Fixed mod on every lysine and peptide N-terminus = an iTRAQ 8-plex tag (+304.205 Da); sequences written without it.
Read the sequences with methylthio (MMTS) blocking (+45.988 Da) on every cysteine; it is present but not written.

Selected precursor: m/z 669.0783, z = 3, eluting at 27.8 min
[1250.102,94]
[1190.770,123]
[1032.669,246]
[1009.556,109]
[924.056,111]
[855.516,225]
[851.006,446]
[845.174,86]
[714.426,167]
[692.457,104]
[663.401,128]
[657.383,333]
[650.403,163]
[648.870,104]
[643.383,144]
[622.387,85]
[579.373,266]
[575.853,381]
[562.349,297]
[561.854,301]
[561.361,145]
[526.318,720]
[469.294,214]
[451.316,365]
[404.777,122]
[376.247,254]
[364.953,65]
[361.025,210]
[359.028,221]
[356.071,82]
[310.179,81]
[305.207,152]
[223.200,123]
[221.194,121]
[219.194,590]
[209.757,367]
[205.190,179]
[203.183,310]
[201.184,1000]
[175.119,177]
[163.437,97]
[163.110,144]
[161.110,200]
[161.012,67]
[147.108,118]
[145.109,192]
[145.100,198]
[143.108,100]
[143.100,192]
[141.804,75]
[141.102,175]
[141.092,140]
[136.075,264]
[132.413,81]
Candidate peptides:
* AKENVYIQK [0.99]
Modifications: only the fixed ones
Precursor error: -0.3 ppm
Intensity explained: 34%
Bond coverage: 8 of 8
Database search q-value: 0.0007
Order not fixed by the main ion series: none
Assignments:
[1250.102,94] = unassigned
[1190.770,123] = unassigned
[1032.669,246] = unassigned
[1009.556,109] = unassigned
[924.056,111] = unassigned
[855.516,225] = y4
[851.006,446] = unassigned
[845.174,86] = unassigned
[714.426,167] = unassigned
[692.457,104] = y3
[663.401,128] = prec-17^3+
[657.383,333] = b6^2+
[650.403,163] = unassigned
[648.870,104] = b6-17^2+
[643.383,144] = unassigned
[622.387,85] = unassigned
[579.373,266] = y2
[575.853,381] = b5^2+
[562.349,297] = y2-17
[561.854,301] = unassigned
[561.361,145] = y2-18
[526.318,720] = b4^2+
[469.294,214] = b3^2+
[451.316,365] = y1
[404.777,122] = b2^2+
[376.247,254] = b1
[364.953,65] = unassigned
[361.025,210] = unassigned
[359.028,221] = unassigned
[356.071,82] = unassigned
[310.179,81] = unassigned
[305.207,152] = unassigned
[223.200,123] = unassigned
[221.194,121] = unassigned
[219.194,590] = unassigned
[209.757,367] = unassigned
[205.190,179] = unassigned
[203.183,310] = unassigned
[201.184,1000] = unassigned
[175.119,177] = unassigned
[163.437,97] = unassigned
[163.110,144] = unassigned
[161.110,200] = unassigned
[161.012,67] = unassigned
[147.108,118] = unassigned
[145.109,192] = unassigned
[145.100,198] = unassigned
[143.108,100] = unassigned
[143.100,192] = unassigned
[141.804,75] = unassigned
[141.102,175] = unassigned
[141.092,140] = unassigned
[136.075,264] = imm(Y)
[132.413,81] = unassigned

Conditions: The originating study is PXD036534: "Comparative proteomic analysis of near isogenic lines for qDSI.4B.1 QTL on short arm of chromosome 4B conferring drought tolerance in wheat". Sample from Triticum aestivum. Protein digestion was performed with trypsin. What were the spectra measured on? Q Exactive HF.